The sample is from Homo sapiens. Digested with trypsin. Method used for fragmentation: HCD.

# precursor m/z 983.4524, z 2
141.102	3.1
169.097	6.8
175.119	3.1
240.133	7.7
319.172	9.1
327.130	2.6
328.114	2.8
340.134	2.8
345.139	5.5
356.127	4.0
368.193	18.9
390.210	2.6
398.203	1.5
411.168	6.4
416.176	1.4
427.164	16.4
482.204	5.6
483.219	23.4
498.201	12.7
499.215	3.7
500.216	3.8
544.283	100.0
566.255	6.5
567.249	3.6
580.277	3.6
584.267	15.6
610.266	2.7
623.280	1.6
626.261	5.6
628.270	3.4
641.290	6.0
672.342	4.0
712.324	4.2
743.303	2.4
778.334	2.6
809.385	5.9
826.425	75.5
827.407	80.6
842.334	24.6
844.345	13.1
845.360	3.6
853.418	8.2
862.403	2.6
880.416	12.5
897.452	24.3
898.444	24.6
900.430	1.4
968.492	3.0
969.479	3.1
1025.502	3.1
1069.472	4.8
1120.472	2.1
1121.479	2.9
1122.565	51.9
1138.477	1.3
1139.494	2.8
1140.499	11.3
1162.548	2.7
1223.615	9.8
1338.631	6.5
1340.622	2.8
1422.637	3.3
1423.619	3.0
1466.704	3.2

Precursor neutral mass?
Multiplying (m/z − 1.00728) by 2 gives a neutral mass of 1964.890 Da.

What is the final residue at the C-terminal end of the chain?
R, arginine.

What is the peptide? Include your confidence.
Q(+0.98)MPAAQDTPGAAPGQPGAGSR - 0.99

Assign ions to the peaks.
y1 = 175.119, y3 = 319.172, y4 = 390.210, y6 = 544.283, y7 = 672.342, y9 = 826.425, y10 = 897.452, y11 = 968.492, y12 = 1025.502, y13 = 1122.565, y14 = 1223.615, y15 = 1338.631, y16 = 1466.704, y19++ = 853.418, b5 = 500.216, b6 = 628.270, b7 = 743.303, b8 = 844.345, b11 = 1069.472, b12 = 1140.499, b15 = 1422.637, y9-NH3 = 809.385, y10-NH3 = 880.416, b3-H2O = 340.134, b4-H2O = 411.168, b5-H2O = 482.204, b6-H2O = 610.266, int(PA-CO) = 141.102, int(PA) = 169.097, int(PAA) = 240.133, int(QDT-H2O) = 327.130, int(QDT) = 345.139, int(PAAQ) = 368.193, int(AQDT) = 416.176, int(PAAQD) = 483.219, int(PAAQDT) = 584.267

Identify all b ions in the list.
b5, b6, b7, b8, b11, b12 and b15.